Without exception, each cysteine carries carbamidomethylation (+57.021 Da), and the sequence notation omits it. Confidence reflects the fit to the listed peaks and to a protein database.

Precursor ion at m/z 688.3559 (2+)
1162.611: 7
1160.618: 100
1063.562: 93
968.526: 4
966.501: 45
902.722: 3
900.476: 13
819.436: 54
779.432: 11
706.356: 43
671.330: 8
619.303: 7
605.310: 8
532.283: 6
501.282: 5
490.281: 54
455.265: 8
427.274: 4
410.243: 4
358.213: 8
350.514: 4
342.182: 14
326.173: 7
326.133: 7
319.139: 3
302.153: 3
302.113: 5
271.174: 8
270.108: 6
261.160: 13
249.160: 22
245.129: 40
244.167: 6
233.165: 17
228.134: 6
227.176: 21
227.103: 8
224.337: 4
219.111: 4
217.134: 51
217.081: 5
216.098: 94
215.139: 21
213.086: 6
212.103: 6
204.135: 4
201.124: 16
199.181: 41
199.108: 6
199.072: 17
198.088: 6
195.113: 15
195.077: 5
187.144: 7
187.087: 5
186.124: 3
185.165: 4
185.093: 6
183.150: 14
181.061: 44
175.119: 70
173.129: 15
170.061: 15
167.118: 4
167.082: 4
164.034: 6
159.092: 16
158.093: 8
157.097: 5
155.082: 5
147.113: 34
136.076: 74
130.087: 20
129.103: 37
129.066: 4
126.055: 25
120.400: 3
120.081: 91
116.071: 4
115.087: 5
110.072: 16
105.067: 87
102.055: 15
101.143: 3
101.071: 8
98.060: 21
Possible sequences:
1) SQPPFLTDMALR, probability 99%
Mods: none | Precursor error: +0.5 ppm | Cleavages seen: 8 of 11 | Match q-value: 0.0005 | Precursor neutral mass: 1374.697 Da | Order not shown by the fragments: S1-Q2, M9-L11
Interpreted peaks:
| m/z | ion |
|---|---|
| 1160.618 | y10 |
| 216.098 | b2 |
| 1063.562 | y9 |
| 120.081 | Imm-F |
| 175.119 | y1 |
| 490.281 | y4 |
| 819.436 | y7 |
| 217.134 | int(PF-28) |
| 966.501 | y8 |
| 706.356 | y6 |
| 245.129 | int(PF) |
| 215.139 | int(LT) |
| 233.165 | int(FL-28) |
| 199.072 | b2-17 |
| 195.113 | int(PP) |
| 342.182 | int(PPF) |
| 261.160 | int(FL) |
| 358.213 | int(PFL) |
| 271.174 | y2-17 |
| 158.093 | y1-17 |
| 605.310 | y5 |
| 101.071 | Imm-Q |
| 455.265 | int(PPFL) |
| 187.144 | int(LT-28) |
| 532.283 | y9(2+) |
| 198.088 | b2-18 |
| 217.081 | int(TD) |
| 167.118 | int(PP-28) |

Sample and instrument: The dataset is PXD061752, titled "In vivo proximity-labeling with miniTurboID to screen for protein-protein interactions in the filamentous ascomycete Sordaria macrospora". organism=Sordaria macrospora. Sample conditions: material: mycelium, biotin affinity-enriched proteins; medium: Biomalt maize medium. Cleaved with trypsin. Source instrument: Q Exactive HF. Fragment m/z values are singly charged equivalents where a charge could be assigned, and as recorded otherwise.